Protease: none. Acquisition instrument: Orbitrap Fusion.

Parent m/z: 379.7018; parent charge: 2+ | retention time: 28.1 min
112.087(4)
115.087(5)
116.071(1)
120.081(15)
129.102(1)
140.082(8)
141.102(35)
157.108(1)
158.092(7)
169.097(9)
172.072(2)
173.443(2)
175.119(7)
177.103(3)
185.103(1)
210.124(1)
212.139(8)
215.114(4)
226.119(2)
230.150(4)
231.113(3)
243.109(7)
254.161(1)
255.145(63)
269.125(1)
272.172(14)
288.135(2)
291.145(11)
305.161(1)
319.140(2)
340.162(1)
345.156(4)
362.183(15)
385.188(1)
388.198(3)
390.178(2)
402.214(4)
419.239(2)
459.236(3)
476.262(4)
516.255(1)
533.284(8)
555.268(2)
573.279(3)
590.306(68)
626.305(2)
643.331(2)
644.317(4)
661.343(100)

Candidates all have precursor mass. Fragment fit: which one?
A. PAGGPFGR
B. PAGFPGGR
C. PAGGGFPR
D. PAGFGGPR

The peptide is PAGGGFPR (C). b and y ions with a match: 7 for A, 6 for B, 10 for C and 7 for D.

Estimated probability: 0.99
Fragment ions: 112.087 imm(R-17) | 120.081 imm(F) | 141.102 a2 | 157.108 y1-18 | 158.092 y1-17 | 169.097 b2 | 172.072 internal GGG | 175.119 y1 | 226.119 b3 | 243.109 internal AGGG | 254.161 y2-18 | 255.145 y2-17 | 272.172 y2 | 319.140 internal GGGF | 340.162 b5 | 402.214 y3-17 | 419.239 y3 | 459.236 y4-17 | 476.262 y4 | 516.255 y5-17 | 533.284 y5 | 573.279 y6-17 | 590.306 y6 | 644.317 y7-17 | 661.343 y7